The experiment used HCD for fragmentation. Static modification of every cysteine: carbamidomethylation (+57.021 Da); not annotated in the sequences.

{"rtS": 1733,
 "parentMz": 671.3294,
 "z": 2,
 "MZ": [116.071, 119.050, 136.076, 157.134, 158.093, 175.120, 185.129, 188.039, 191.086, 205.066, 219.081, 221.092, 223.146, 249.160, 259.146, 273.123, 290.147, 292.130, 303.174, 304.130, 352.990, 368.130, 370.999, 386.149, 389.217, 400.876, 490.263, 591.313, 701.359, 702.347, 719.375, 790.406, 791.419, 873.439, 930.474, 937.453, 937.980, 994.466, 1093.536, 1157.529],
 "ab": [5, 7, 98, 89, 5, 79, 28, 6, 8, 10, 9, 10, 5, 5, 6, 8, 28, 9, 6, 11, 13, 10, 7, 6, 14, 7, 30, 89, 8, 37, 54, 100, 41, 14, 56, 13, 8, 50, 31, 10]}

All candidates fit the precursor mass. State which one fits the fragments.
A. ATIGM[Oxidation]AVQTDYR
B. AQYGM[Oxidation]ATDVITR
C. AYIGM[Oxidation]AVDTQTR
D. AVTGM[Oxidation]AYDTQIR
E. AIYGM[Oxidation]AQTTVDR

AIYGM[Oxidation]AQTTVDR, listed as E. Totals of matched b and y ions: 1 for A, 1 for B, 5 for C, 1 for D and 11 for E.

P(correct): 99%
Annotation: 790.406 (y7), 136.076 (Y immonium), 157.134 (a2), 591.313 (y5), 175.120 (y1), 930.474 (y9-CH4SO), 719.375 (y6), 994.466 (y9), 702.347 (y6-NH3), 1093.536 (y10-CH4SO), 490.263 (y4), 185.129 (b2), 290.147 (y2), 389.217 (y3), 937.453 (y8), 221.092 (int. YG), 205.066 (int. GM[Oxidation]), 1157.529 (y10), 368.130 (int. YGM[Oxidation]), 219.081 (int. M[Oxidation]A), 701.359 (y6-H2O), 273.123 (y2-NH3), 191.086 (int. M[Oxidation]A-CO), 158.093 (y1-NH3)